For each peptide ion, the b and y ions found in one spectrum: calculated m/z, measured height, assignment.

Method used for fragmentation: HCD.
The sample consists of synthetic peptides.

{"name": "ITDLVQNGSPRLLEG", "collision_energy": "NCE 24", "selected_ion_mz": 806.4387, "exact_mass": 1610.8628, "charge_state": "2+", "mz_values": [215.139, 330.166, 443.250, 542.318, 647.859, 670.377, 684.404, 704.401, 768.923, 771.436, 784.420, 828.457, 942.500, 1070.559, 1169.627, 1397.738], "intensity_values": [1000, 4900, 4299, 3799, 2100, 1300, 6299, 1400, 2400, 1899, 2600, 3799, 4399, 10000, 3401, 1400], "annotation": ["b2", "b3", "b4", "b5", "b12++", "b6", "y6", "b13++", "b14++", "y7", "b7", "y8", "y9", "y10", "y11", "y13"]}

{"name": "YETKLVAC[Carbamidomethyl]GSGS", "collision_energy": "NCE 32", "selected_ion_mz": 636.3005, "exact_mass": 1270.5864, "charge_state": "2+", "mz_values": [106.050, 163.071, 250.103, 293.113, 307.125, 394.161, 467.155, 483.242, 522.256, 538.193, 635.340, 637.261, 734.408, 750.345, 805.445, 878.440, 965.476, 979.488, 1022.498, 1108.530, 1109.530], "intensity_values": [4316, 7578, 1158, 10000, 2211, 2632, 4421, 632, 2000, 3579, 6211, 1158, 6104, 421, 4421, 1685, 1473, 5791, 1263, 526, 1158], "annotation": ["y1", "y2", "y3", "b2", "y4", "b3", "y5", "b8++", "b4", "y6", "b5", "y7", "b6", "y8", "b7", "y9", "b8", "y10", "b9", "y11", "b10"]}

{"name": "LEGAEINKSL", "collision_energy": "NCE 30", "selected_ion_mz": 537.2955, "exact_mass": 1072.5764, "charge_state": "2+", "mz_values": [132.102, 219.134, 243.134, 300.155, 347.229, 371.193, 461.272, 480.753, 500.235, 574.356, 703.398, 774.436, 831.457, 855.457, 942.489, 960.500], "intensity_values": [4099, 1600, 8799, 2500, 1500, 1400, 2900, 700, 800, 2100, 2400, 900, 10000, 500, 1100, 2100], "annotation": ["y1", "y2", "b2", "b3", "y3", "b4", "y4", "y9++", "b5", "y5", "y6", "y7", "y8", "b8", "b9", "y9"]}

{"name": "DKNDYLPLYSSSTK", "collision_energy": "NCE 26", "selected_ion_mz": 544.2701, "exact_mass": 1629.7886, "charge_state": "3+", "mz_values": [147.113, 244.129, 318.635, 335.193, 336.664, 358.172, 375.177, 422.225, 423.703, 441.732, 473.199, 509.257, 636.262, 672.320, 749.346, 785.404, 882.457, 959.483], "intensity_values": [600, 200, 200, 200, 500, 100, 200, 600, 1300, 10000, 800, 2400, 5298, 7202, 5298, 2400, 8999, 900], "annotation": ["y1", "b2", "b5++", "y3", "y6++", "b3", "b6++", "y4", "b7++", "y8++", "b4", "y5", "b5", "y6", "b6", "y7", "y8", "b8"]}

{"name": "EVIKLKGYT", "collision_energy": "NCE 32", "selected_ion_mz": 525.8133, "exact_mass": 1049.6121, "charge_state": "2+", "mz_values": [120.066, 229.118, 283.129, 340.150, 342.202, 355.216, 411.758, 461.292, 466.284, 468.245, 470.297, 581.329, 583.381, 709.424, 711.476, 768.498, 822.508, 921.577, 931.561], "intensity_values": [5498, 10000, 1899, 200, 1000, 2100, 5200, 2000, 2800, 4600, 400, 4900, 1000, 6099, 300, 600, 5298, 100, 500], "annotation": ["y1", "b2", "y2", "y3", "b3", "y6++", "y7++", "y8++", "b8++", "y4", "b4", "y5", "b5", "y6", "b6", "b7", "y7", "y8", "b8"]}